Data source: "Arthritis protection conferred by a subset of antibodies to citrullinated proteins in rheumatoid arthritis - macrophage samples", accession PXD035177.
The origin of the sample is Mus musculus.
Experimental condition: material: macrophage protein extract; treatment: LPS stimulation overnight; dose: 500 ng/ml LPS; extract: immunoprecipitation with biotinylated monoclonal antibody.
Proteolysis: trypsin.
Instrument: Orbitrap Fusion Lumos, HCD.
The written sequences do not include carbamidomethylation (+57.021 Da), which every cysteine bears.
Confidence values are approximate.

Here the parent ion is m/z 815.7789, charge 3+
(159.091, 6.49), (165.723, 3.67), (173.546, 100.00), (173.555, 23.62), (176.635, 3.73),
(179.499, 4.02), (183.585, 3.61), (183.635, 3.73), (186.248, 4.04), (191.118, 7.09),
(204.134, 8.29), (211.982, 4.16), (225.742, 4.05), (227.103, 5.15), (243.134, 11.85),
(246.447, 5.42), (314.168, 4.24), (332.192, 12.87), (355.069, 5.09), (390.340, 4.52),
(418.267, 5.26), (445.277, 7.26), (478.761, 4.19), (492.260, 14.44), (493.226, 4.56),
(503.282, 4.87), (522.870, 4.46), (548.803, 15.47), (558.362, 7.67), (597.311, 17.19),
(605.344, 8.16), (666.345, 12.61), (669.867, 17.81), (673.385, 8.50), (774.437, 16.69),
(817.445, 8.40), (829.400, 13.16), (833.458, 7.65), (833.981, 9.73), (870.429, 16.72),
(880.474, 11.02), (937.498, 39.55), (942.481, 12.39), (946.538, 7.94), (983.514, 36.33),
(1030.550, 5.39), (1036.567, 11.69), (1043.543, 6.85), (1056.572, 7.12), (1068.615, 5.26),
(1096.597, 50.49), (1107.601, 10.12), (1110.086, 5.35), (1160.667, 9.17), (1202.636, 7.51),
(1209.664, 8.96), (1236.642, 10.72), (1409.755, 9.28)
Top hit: NLRELEDLIIEAVYTDIIQGK, very high
Modified residues: none
Formula: C109H181N27O36
Calculated mass: 2444.3163 Da
Mass error: -0.6 ppm
Intensity explained: 47%
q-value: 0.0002
From protein: COP9 signalosome complex subunit 7b (Cops7b, Q8BV13)
Organism: Mus musculus
Precursor neutral mass: 2444.315 Da
Residues the ladder does not order: N1-D7, G20-K21
Marked peaks:
- 204.134: y2
- 243.134: internal EL
- 314.168: internal IEA
- 332.192: y3
- 445.277: y4
- 492.260: b8²⁺
- 493.226: internal YTDI
- 548.803: b9²⁺
- 558.362: y5
- 605.344: b10²⁺
- 669.867: b11²⁺
- 673.385: y6
- 774.437: y7
- 870.429: b7
- 937.498: y8
- 983.514: b8
- 1036.567: y9
- 1096.597: b9
- 1107.601: y10
- 1236.642: y11
- 1409.755: b12